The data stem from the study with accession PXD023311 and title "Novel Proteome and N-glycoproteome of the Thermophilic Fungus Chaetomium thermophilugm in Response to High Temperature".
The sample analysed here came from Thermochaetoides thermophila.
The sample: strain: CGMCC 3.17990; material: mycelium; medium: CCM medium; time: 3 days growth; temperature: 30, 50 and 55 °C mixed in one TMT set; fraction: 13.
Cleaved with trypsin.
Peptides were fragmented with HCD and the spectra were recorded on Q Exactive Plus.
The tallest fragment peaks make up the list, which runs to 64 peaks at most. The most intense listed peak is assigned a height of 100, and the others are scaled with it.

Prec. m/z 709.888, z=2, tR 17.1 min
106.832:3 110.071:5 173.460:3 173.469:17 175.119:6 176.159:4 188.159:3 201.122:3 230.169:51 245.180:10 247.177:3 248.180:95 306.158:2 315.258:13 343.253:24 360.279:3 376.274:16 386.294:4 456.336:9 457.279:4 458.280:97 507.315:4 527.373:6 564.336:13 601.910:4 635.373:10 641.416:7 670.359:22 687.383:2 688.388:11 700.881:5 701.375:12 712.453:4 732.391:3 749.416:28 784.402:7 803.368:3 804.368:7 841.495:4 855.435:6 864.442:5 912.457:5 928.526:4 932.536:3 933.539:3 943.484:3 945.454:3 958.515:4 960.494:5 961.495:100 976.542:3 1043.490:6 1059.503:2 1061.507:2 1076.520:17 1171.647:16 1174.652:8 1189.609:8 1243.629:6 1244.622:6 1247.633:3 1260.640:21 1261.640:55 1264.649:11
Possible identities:
  [TMT6plex]-LDPN[Deamidated]NAGMK[TMT6plex]	99%
PTMs: a TMT 6/10/11-plex tag on the N-terminus, deamidation on N4 and a TMT 6/10/11-plex tag on K9
Elemental formula: C55[13C]8H105N13[15N]2O19S
Calculated mass: 1417.7641 Da
Share of listed intensity explained: 54%
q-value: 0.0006
Protein: Putative heat shock protein (CTHT_0055270, G0SBY8)
Protein positions: 101-109
Protein's organism: Chaetomium thermophilum
Peaks accounted for: {"intact tag": 230.169, "a1+": 315.258, "b1+": 343.253, "y1+": 376.274, "b2+": 458.280, "y2+": 507.315, "y3+": 564.336, "y4+": 635.373, "b4+": 670.359, "prec-H2O++": 700.881, "prec-NH3++": 701.375, "y5-NH3+": 732.391, "y5+": 749.416, "b5+": 784.402, "b6+": 855.435, "y6+": 864.442, "b7+": 912.457, "y7+": 961.495, "b8+": 1043.490, "y8-NH3+": 1059.503, "y8+": 1076.520}